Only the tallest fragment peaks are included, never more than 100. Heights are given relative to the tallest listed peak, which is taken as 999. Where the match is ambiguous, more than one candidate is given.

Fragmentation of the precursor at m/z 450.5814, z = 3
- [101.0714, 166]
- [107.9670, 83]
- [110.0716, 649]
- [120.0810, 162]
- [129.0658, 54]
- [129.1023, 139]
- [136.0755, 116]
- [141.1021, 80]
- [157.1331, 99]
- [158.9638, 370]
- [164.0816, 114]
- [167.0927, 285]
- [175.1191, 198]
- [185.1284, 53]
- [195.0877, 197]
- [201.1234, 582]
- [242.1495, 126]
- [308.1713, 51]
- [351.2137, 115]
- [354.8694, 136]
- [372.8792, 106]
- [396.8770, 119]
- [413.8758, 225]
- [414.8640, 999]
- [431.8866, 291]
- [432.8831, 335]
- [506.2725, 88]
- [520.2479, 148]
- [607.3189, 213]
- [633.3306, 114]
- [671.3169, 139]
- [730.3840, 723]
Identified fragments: 175.1191 y1, 520.2479 y6, 633.3306 y7, 730.3840 y8, 129.0658 b2, 242.1495 b3, 101.0714 a2, 308.1713 int. LGH, 110.0716 imm(H)
Shortlist:
1. GAIALGHPLGGSGSR	highly likely
Modified residues: none
Formula: C57H96N20O18
Calculated monoisotopic mass: 1348.7211 Da
Share of listed intensity explained: 31%
Cleavages seen: 6 of 14
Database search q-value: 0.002
From protein: 3-ketoacyl-CoA thiolase, mitochondrial (Acaa2, P13437)
Residues: 346-360
Species: Rattus norvegicus
Neutral mass: 1348.722 Da

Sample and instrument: The material is from Rattus norvegicus. Sample conditions: method: nanoLC-MS/MS, data-dependent acquisition, label-free. Digest: trypsin.